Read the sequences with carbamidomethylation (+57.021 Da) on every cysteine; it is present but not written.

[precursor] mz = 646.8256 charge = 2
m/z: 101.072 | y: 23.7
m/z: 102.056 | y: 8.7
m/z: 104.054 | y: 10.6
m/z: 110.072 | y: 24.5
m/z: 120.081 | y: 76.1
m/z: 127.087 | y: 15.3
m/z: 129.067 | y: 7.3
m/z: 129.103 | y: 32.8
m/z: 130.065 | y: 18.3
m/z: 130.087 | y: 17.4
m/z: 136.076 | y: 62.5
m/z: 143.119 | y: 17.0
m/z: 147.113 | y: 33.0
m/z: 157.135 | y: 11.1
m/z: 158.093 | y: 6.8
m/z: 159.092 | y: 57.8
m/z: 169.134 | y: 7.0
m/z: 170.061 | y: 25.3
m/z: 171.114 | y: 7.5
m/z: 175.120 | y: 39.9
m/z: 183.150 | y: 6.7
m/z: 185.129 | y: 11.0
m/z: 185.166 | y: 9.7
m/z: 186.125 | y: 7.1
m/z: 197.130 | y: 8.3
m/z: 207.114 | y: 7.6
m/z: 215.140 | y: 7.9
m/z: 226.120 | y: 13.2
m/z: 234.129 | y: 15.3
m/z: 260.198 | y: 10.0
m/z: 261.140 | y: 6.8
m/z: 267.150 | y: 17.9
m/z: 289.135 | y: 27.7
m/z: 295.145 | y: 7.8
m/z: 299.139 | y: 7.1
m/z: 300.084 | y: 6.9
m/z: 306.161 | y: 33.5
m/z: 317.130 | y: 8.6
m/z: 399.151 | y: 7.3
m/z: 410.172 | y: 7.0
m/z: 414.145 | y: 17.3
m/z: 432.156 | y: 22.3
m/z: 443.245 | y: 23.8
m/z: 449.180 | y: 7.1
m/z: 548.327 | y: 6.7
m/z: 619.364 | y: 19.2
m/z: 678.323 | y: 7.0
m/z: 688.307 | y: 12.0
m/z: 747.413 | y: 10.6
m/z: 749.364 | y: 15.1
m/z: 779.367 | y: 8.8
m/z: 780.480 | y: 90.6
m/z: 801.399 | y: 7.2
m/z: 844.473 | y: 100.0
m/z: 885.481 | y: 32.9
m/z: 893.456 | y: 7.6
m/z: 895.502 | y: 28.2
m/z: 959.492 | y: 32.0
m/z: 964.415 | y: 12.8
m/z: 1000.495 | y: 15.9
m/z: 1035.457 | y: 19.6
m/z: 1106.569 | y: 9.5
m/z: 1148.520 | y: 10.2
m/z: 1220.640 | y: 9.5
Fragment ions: 175.120 = y1; 548.327 = y4; 619.364 = y5; 747.413 = y6; 844.473 = y7; 959.492 = y8; 1106.569 = y9; 449.180 = b3; 158.093 = y1-NH3; 780.480 = y7-CH4SO; 895.502 = y8-CH4SO; 306.161 = a2; 101.072 = imm(Q); 104.054 = imm(M); 120.081 = imm(F); 159.092 = imm(W)
Possible identities:
- WFDPQALM[+15.9949]LR	very high
Modified residues: oxidation on M8
Chemical formula: C60H89N15O15S
Calculated monoisotopic mass: 1291.6383 Da
Mass error: -1.3 ppm
Protein: Argininosuccinate synthase (argG, A0AB37VFB2)
Location: 336-345
Protein's organism: Enterobacter cloacae
Precursor neutral mass: 1291.637 Da
Order not fixed by the main ion series: L7-L9

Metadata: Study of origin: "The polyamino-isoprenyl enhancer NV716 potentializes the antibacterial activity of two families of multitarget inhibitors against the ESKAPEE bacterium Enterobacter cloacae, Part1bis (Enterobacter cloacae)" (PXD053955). The origin of the sample is Enterobacter cloacae. Conditions of this sample: strain: ATCC 23355; material: cell lysate; extract: streptavidin enrichment of click-labelled proteins. The digest was prepared with trypsin. Source instrument: Q Exactive Plus. Charge deconvolution was applied to those fragments whose charge was readable.